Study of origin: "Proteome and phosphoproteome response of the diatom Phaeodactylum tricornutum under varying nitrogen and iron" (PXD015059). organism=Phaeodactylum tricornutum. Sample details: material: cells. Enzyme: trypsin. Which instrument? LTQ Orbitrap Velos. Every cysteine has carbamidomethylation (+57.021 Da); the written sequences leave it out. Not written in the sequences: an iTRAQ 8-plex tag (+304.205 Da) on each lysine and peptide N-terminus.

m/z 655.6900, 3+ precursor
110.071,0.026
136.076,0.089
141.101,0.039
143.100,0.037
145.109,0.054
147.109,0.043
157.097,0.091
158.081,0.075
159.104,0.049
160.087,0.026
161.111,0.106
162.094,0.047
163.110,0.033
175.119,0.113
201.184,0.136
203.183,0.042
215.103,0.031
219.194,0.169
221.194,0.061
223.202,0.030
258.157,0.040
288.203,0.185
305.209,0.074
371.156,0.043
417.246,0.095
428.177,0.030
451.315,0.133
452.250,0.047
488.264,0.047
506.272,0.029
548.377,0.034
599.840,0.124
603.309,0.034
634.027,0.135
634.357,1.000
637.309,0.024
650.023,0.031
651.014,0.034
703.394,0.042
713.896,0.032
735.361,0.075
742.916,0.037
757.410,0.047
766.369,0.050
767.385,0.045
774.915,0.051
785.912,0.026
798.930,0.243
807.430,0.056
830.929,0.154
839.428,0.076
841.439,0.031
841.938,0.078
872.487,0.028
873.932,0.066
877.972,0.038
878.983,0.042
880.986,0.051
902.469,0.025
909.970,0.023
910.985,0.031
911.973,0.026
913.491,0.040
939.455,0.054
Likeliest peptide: M[Oxidation]SLDKYADELR
Reliability: 99%
Also possible: none in contention
Calculated monoisotopic mass: 1964.0498 Da
Error: -0.8 ppm
Protein match: fructose-bisphosphate aldolase (PTTT1_LOCUS32960, A0A8J9X6Q1)
Protein's organism: Phaeodactylum tricornutum
Observed mass: 1964.048 Da
Peptide ends: one end was not made by the enzyme
Assignments:
110.071,0.026 <unassigned>
136.076,0.089 <immonium Y>
141.101,0.039 <unassigned>
143.100,0.037 <unassigned>
145.109,0.054 <unassigned>
147.109,0.043 <unassigned>
157.097,0.091 <unassigned>
158.081,0.075 <unassigned>
159.104,0.049 <unassigned>
160.087,0.026 <unassigned>
161.111,0.106 <unassigned>
162.094,0.047 <unassigned>
163.110,0.033 <unassigned>
175.119,0.113 <y1>
201.184,0.136 <unassigned>
203.183,0.042 <unassigned>
215.103,0.031 <unassigned>
219.194,0.169 <unassigned>
221.194,0.061 <unassigned>
223.202,0.030 <unassigned>
258.157,0.040 <unassigned>
288.203,0.185 <y2>
305.209,0.074 <unassigned>
371.156,0.043 <unassigned>
417.246,0.095 <y3>
428.177,0.030 <unassigned>
451.315,0.133 <unassigned>
452.250,0.047 <b1>
488.264,0.047 <unassigned>
506.272,0.029 <unassigned>
548.377,0.034 <unassigned>
599.840,0.124 <y7^2+>
603.309,0.034 <y5>
634.027,0.135 <unassigned>
634.357,1.000 <b3-H2O>
637.309,0.024 <unassigned>
650.023,0.031 <unassigned>
651.014,0.034 <unassigned>
703.394,0.042 <b4-CH4SO>
713.896,0.032 <y9^2+>
735.361,0.075 <unassigned>
742.916,0.037 <unassigned>
757.410,0.047 <y10^2+>
766.369,0.050 <y6>
767.385,0.045 <b4>
774.915,0.051 <b8^2+>
785.912,0.026 <unassigned>
798.930,0.243 <unassigned>
807.430,0.056 <unassigned>
830.929,0.154 <b9-NH3^2+>
839.428,0.076 <b9^2+>
841.439,0.031 <unassigned>
841.938,0.078 <unassigned>
872.487,0.028 <unassigned>
873.932,0.066 <unassigned>
877.972,0.038 <unassigned>
878.983,0.042 <unassigned>
880.986,0.051 <unassigned>
902.469,0.025 <unassigned>
909.970,0.023 <unassigned>
910.985,0.031 <unassigned>
911.973,0.026 <unassigned>
913.491,0.040 <unassigned>
939.455,0.054 <unassigned>